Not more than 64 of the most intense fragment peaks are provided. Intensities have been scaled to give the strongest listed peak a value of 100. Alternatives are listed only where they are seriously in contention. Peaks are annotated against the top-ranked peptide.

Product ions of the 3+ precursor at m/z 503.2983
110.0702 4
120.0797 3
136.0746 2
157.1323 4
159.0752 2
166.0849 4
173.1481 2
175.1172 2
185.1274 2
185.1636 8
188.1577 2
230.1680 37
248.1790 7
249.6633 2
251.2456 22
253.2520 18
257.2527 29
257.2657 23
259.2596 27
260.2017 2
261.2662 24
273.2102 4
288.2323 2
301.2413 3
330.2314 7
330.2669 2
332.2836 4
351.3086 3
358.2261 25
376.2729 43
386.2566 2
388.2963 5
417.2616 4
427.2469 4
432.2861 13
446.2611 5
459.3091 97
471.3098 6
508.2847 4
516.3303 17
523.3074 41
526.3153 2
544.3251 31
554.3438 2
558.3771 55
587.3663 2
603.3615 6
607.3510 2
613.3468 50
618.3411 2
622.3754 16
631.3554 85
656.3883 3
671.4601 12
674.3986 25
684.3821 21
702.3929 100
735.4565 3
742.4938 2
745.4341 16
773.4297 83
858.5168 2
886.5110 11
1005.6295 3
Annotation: y1 +K(tmt) (376.2729); y2 +M(ox) (523.3074); y3 +V (622.3754); y4 +L (735.4565); b1 +(tmt)-Q (358.2261); b3 +SV (544.3251); b4 +S (631.3554); b5 +A (702.3929); b6 +A (773.4297); b7 +L (886.5110); y2-CH4SO (459.3091); y3-CH4SO (558.3771); y4-CH4SO (671.4601); y5-CH4SO (742.4938); b2-H2O (427.2469); b3-H2O (526.3153); b4-H2O (613.3468); b5-H2O (684.3821); a1 (330.2314); a2 (417.2616); a3 (516.3303); a4 (603.3615); a5 (674.3986); a6 (745.4341); a7 (858.5168); internal-AL-CO (157.1323); internal-SA (159.0752); internal-AL (185.1274); intact tag (230.1680)
Likeliest peptide: (tmt)-QSVSAALVM(ox)K(tmt)
Chance of being right: 99%
Mods: a TMT 6/10/11-plex tag on the N-terminus, oxidation on M9 and a TMT 6/10/11-plex tag on K10 | Calculated mass: 1506.8845 Da | Matched intensity: 77% | Backbone bonds with an ion: 8 of 9 | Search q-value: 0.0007 | Measured neutral mass: 1506.873 Da | Residues whose order the peaks leave open: S2-V3

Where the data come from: The analysed material came from Mytilus galloprovincialis. Sample conditions: material: oocytes; multiplexed conditions: seawater control, DMSO 1.5 M, ethylene glycol 1.5 M, each cryoprotectant with flash freezing or monitored slow freezing; fraction: 7. Proteins were digested with trypsin. MS/MS acquired on LTQ Orbitrap Elite.